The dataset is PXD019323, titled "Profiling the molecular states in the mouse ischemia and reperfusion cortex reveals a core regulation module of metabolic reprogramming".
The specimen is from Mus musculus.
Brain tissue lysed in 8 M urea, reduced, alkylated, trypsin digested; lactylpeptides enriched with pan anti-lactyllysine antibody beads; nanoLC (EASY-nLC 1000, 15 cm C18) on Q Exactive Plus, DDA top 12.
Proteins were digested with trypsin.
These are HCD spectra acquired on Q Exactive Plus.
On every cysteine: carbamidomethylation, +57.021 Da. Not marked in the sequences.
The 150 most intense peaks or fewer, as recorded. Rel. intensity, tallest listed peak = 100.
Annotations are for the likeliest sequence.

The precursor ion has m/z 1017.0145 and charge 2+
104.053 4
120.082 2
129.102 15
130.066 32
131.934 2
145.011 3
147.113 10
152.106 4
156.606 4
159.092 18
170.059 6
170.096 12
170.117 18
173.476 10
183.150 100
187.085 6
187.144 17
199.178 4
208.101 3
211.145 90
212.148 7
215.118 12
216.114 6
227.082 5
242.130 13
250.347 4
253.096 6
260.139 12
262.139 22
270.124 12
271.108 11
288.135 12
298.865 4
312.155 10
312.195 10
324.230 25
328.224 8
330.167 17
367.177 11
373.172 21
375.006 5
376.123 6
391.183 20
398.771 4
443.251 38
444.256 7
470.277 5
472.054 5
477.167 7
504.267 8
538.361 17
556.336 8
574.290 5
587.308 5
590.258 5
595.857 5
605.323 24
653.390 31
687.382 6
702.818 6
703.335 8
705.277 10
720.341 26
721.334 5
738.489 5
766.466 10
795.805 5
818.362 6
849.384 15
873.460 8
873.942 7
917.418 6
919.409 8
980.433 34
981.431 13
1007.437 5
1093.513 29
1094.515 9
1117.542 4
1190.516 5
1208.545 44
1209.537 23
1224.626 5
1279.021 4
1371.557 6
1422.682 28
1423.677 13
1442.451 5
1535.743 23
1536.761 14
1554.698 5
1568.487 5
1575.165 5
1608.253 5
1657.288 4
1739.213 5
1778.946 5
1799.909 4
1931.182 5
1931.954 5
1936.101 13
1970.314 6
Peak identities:
ion	m/z
y1+	147.11
y2+	262.14
y3+	391.18
y4+	504.27
y5+	605.32
y6+	720.34
y7+	849.38
y8+	980.43
y9+	1093.51
y10+	1208.55
y11+	1422.68
y12+	1535.74
y14++	873.46
b2+	288.14
y1-H2O+	129.10
y3-H2O+	373.17
y5-H2O+	587.31
y10-H2O+	1190.52
y11-H2O++	702.82
y11-NH3++	703.34
b2-H2O+	270.12
b3-H2O+	367.18
a2+	260.14
DTI-H2O internal	312.16
TPI internal	312.20
PII internal	324.23
DTI internal	330.17
IK(+86.04)D internal	443.25
MEDT internal	477.17
PIIK(+86.04) internal	538.36
IIK(+86.04)D internal	556.34
K(+86.04)DIM internal	574.29
PIIK(+86.04)D internal	653.39
imm. M	104.05
imm. W	159.09
IK(+86.04)D internal iso1	444.26
y8+ iso1	981.43
y9+ iso1	1094.52
y11+ iso1	1423.68
Call: WTPIIK(+86.04)DIMEDTIEDK
Posterior probability: 0.90
Calculated monoisotopic mass: 2032.0075 Da; Mass error: +3.4 ppm; Intensity explained: 50%; Backbone bonds with an ion: 13 of 15; Protein match: Syntaxin-binding protein 1 (Stxbp1, O08599); Neutral mass: 2032.014 Da; Order not shown by the fragments: W1-T2, P3-I4